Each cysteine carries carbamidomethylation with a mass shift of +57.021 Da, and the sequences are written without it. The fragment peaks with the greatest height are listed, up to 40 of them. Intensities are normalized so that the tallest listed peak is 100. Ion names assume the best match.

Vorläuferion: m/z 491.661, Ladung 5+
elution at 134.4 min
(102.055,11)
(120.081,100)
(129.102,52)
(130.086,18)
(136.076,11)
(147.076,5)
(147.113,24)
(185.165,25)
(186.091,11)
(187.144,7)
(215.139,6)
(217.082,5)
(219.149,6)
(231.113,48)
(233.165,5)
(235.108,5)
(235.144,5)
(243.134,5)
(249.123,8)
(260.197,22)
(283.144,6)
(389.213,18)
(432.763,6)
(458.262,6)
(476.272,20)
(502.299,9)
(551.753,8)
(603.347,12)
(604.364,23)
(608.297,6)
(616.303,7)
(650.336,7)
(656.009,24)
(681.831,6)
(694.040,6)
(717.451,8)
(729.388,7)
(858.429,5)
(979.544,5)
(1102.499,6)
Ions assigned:
a1: 102.055
F immonium: 120.081
y1-H2O: 129.102
y1-NH3: 130.086
y1: 147.113
internal-EL-CO: 215.139
internal-SE: 217.082
internal-EL: 243.134
a2: 249.123
y2: 260.197
y7^2: 432.763
y4-H2O: 458.262
y4: 476.272
y5: 604.364
y16^3: 656.009
y6: 717.451
y8: 979.544
Peptide candidates:
  EFVISDRKELEEDFIKSELK (0.90)
Modified residues: none; Elemental formula: C110H176N26O37; Bonds covered: 8 of 19; Protein match: Coactosin-like protein (COTL1, Q14019); Residues: 111-130; Protein's organism: Homo sapiens; Neutral mass: 2453.269 Da; Residues the ladder does not order: E1-I4, S5-E12, S17-E18

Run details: In terms of species, the sample is from Homo sapiens. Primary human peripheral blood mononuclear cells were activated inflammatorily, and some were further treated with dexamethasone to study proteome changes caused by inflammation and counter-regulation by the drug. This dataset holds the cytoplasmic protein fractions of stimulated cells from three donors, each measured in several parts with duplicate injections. Sample details: material: peripheral blood mononuclear cells; treatment: inflammatory stimulation; extract: cytoplasmic protein fraction; method: Q Exactive, shotgun LC-MS/MS. Proteolysis: trypsin. Acquired with HCD fragmentation.